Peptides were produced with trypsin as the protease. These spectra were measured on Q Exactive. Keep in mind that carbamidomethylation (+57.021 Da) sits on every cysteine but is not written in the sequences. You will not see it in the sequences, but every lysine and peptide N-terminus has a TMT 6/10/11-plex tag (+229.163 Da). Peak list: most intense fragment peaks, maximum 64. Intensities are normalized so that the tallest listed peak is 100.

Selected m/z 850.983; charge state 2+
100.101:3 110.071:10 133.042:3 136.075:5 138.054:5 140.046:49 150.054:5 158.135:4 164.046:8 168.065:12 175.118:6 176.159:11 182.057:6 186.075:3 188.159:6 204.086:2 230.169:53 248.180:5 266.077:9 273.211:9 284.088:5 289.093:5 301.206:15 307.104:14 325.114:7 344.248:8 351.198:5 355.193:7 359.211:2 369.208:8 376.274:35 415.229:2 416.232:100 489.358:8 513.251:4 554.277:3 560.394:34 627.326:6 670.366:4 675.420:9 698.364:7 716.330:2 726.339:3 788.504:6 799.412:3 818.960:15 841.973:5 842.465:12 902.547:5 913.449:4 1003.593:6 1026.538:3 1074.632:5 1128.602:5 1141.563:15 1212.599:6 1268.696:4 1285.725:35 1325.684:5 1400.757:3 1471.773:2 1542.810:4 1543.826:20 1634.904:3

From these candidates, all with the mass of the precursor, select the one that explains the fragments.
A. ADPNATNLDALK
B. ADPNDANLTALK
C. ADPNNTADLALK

Answer: A

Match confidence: firm
Peak identities: 230.169 tag ion, 273.211 a(1), 301.206 b(1), 376.274 y(1), 416.232 b(2), 489.358 y(2), 560.394 y(3), 627.326 b(4), 670.366 a(5), 675.420 y(4), 698.364 b(5), 788.504 y(5), 799.412 b(6), 841.973 precursor-H2O++, 842.465 precursor-NH3++, 902.547 y(6), 913.449 b(7), 1003.593 y(7), 1026.538 b(8), 1074.632 y(8), 1141.563 b(9), 1212.599 b(10), 1268.696 y(10)-NH3, 1285.725 y(10), 1325.684 b(11), 1400.757 y(11)